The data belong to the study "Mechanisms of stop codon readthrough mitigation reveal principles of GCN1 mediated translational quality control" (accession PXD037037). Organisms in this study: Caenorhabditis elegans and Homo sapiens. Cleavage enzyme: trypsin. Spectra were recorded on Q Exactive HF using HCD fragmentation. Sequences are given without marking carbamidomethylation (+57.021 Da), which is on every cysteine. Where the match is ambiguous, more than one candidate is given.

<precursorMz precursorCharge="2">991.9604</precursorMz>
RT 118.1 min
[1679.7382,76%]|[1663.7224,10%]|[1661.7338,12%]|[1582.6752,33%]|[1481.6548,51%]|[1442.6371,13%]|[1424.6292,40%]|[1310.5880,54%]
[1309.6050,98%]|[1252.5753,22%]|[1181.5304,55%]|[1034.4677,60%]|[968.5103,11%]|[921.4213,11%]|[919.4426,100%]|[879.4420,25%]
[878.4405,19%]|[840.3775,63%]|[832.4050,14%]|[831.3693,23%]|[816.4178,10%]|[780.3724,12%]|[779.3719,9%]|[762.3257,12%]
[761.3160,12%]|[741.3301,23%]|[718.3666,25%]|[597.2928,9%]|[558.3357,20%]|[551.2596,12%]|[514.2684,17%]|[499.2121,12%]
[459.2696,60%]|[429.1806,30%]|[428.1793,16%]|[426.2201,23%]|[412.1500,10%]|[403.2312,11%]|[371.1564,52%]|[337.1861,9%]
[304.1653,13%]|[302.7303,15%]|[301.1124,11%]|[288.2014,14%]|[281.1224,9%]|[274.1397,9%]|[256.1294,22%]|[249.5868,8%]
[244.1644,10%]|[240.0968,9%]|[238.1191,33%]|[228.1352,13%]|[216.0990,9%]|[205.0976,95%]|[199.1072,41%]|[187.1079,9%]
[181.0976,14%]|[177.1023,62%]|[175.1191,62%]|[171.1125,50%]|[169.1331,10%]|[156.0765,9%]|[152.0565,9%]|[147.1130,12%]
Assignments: y8 (919.4426), y12 (1309.6050), b2 (205.0976), y16 (1679.7382), y16²⁺ (840.3775), y1 (175.1191), a2 (177.1023), y9 (1034.4677), y4 (459.2696), y10 (1181.5304), int(PTGN(+0.98)) (371.1564), y14 (1481.6548), int(PT-CO) (171.1125), int(PT) (199.1072), y13 (1424.6292), int(PTG-H2O) (238.1191), y15 (1582.6752), y6 (718.3666), y16-H2O²⁺ (831.3693), y14²⁺ (741.3301), y11 (1252.5753), int(PTG) (256.1294), y5 (558.3357), int(PTGN(+0.98)G) (428.1793), y2 (288.2014), int(PT-H2O) (181.0976), y7 (832.4050), b3 (304.1653), int(NI) (228.1352), int(PTGN(+0.98)GA) (499.2121), y16-H2O (1661.7338), int(GN(+0.98)GA) (301.1124)
Top hit: GFVPTGN(+0.98)GAFDSNCVGNIR, probability 0.98
Elemental formula: C84H127N25O29S
Calculated monoisotopic mass: 1981.8952 Da
Precursor mass error: +5.6 ppm
Intensity explained: 75%
Bonds covered: 16 of 18
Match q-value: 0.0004
Protein match: Lysozyme-like protein 2 (lys-2, O62416)
Residues: 77-95
Protein's organism: Caenorhabditis elegans
Residues whose order the peaks leave open: G1-F2, G16-N17